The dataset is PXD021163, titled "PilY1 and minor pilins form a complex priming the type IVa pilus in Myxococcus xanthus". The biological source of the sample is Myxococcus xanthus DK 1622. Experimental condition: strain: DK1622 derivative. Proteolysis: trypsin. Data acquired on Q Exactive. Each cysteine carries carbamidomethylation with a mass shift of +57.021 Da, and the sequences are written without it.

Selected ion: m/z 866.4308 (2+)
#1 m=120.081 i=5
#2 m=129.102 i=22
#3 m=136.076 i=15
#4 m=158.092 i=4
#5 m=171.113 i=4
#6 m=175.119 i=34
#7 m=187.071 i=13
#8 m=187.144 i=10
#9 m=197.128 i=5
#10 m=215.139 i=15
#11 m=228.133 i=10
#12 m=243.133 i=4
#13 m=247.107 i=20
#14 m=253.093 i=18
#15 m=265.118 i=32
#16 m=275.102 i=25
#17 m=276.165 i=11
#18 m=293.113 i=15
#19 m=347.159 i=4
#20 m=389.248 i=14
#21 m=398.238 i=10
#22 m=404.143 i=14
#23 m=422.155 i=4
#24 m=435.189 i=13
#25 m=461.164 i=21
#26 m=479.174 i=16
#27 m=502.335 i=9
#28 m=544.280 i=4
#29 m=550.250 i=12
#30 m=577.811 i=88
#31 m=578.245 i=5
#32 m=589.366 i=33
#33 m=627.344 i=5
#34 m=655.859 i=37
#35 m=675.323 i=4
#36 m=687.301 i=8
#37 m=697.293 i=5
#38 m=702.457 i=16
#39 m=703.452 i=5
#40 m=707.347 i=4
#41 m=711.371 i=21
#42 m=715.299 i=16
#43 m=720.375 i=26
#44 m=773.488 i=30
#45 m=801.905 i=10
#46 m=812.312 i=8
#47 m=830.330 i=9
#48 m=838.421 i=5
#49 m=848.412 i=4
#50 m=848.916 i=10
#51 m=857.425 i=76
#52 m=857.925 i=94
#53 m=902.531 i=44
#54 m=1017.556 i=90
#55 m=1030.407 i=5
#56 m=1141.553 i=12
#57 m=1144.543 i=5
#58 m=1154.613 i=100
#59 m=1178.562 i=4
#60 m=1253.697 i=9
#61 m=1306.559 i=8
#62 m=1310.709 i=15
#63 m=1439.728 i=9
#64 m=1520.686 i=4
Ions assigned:
m/z 175.119: y1 +R
m/z 276.165: y2 +T
m/z 389.248: y3 +L
m/z 502.335: y4 +L
m/z 589.366: y5 +S
m/z 702.457: y6 +I
m/z 773.488: y7 +A
m/z 902.531: y8 +E
m/z 1017.556: y9 +D
m/z 1154.613: y10 +H
m/z 577.811: y10++
m/z 1253.697: y11 +V
m/z 627.344: y11++
m/z 1310.709: y12 +G
m/z 655.859: y12++
m/z 1439.728: y13 +E
m/z 720.375: y13++
m/z 801.905: y14++ +Y
m/z 293.113: b2 +EY
m/z 422.155: b3 +E
m/z 479.174: b4 +G
m/z 578.245: b5 +V
m/z 715.299: b6 +H
m/z 830.330: b7 +D
m/z 1030.407: b9 +EA
m/z 158.092: y1-NH3
m/z 711.371: y13-H2O++
m/z 275.102: b2-H2O
m/z 404.143: b3-H2O
m/z 461.164: b4-H2O
m/z 697.293: b6-H2O
m/z 812.312: b7-H2O
m/z 265.118: a2
m/z 550.250: a5
m/z 857.425: prec-H2O++
m/z 857.925: prec-NH3++
m/z 187.071: internal EG
m/z 187.144: internal LT-CO
m/z 197.128: internal LT-H2O
m/z 215.139: internal LT
m/z 253.093: internal HD
m/z 136.076: Imm-Y
Candidates, best first:
- EYEGVHDEAISLLTR | high, 99%
Modified residues: none
Precursor mass error: -0.3 ppm
Matched intensity: 86%
Bonds covered: 14 of 14
From protein: Phosphoserine aminotransferase (serC, Q1D2L9)
Position in protein: 44-58
Species: Myxococcus xanthus
Observed mass: 1730.847 Da